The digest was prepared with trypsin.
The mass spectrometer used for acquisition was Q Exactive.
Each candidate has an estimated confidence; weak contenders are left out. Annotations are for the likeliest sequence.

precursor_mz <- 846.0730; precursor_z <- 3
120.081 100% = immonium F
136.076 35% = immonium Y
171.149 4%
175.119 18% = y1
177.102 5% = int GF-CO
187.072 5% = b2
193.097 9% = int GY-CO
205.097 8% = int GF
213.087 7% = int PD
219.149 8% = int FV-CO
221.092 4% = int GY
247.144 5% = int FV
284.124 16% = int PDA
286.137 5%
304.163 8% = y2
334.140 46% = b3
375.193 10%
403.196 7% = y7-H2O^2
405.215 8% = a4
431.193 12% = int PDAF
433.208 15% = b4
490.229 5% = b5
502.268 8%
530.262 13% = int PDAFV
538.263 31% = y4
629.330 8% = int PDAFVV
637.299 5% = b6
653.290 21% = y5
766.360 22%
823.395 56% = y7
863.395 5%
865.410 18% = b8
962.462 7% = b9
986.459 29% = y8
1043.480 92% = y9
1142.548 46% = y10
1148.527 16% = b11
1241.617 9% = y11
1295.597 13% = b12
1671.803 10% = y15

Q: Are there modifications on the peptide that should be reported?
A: No, none to report.

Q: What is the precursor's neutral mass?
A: 2535.197 Da, from (m/z − 1.00728) × 3.

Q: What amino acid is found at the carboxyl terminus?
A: Arginine, symbol R.

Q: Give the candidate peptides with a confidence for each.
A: ADFVGFEVPDAFVVGYGLDYAER
Conf.: almost certain